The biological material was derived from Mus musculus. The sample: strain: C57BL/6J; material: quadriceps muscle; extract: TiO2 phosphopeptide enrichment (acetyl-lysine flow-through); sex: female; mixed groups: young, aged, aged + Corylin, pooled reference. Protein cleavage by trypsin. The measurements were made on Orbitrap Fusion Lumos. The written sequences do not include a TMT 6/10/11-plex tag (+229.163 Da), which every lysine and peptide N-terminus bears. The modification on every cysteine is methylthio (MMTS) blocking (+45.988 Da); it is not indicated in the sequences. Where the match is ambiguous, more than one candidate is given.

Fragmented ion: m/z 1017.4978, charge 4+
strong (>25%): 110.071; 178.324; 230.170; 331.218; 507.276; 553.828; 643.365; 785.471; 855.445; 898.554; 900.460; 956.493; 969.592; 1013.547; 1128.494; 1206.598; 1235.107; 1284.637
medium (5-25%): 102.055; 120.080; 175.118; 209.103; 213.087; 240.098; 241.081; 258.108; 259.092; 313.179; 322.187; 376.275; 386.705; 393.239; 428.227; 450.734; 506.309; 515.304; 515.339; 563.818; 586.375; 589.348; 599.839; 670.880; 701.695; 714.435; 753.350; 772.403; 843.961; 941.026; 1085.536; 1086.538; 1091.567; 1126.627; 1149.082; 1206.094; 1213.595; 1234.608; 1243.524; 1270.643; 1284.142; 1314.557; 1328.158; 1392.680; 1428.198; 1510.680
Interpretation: TPSQEQLLAEALAAARGEDDDGVSEAQETPDHAIFR - 99%
Error: -2.4 ppm
Explained intensity: 48%
Bonds covered: 18 of 35
Residues whose order the peaks leave open: P2-S3, A9-D21, S24-E25, P30-H32, A33-I34
Explained peaks: 175.118 y1, 322.187 y2, 506.309 y4, 855.445 y7, 428.227 y7^2, 956.493 y8, 1085.536 y9, 1213.595 y10, 1284.637 y11, 331.218 b1, 515.304 b3, 643.365 b4, 772.403 b5, 900.460 b6, 1013.547 b7, 1126.627 b8, 1206.094 b21^2, 1234.608 b22^2, 1284.142 b23^2, 102.055 immonium E, 110.071 immonium H, 120.080 immonium F, 230.170 tag ion, 1086.538 y9 M+1, 1206.598 b21^2 M+1, 1235.107 b22^2 M+1